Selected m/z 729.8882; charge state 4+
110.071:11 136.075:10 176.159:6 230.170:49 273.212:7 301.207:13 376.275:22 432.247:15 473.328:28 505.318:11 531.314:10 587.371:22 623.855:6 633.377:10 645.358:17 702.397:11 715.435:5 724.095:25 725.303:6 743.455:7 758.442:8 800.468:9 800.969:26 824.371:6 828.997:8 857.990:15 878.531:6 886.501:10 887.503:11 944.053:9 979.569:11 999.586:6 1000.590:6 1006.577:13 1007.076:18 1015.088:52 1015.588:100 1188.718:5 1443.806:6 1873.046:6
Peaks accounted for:
| m/z | ion |
|---|---|
| 110.07 | immonium H |
| 136.08 | immonium Y |
| 230.17 | tag ion |
| 376.28 | y1 |
| 505.32 | y2 |
| 633.38 | y3 |
| 725.30 | b6 |
| 800.47 | y5-NH3 |
| 824.37 | b7 |
Peptide: HIDC(+57.02)AQVYQNEK(+229.16)EVGVALQEK(+229.16) (highly likely, 90%)
Mods: carbamidomethylation on C4, a TMT 6/10/11-plex tag on K12 and a TMT 6/10/11-plex tag on K21 | Formula: C121[13C]8H208N32[15N]2O40S | Precursor error: +0.7 ppm | Explained intensity: 21% | Cleavages seen: 5 of 20 | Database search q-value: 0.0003 | Protein match: Aldo-keto reductase family 1 member B1 (Akr1b1, P45376) | Protein positions: 42-62 | Protein's organism: Mus musculus | Measured neutral mass: 2915.524 Da | Residues whose order the peaks leave open: H1-Q6, Y8-L18

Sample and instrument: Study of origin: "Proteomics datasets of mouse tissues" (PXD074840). The biological source of the sample is Mus musculus. Conditions of this sample: strain: C57BL/6N; sex: male and female mixed in TMT set. Digestion protease: trypsin. How were the spectra acquired? On Orbitrap Exploris 240, using HCD.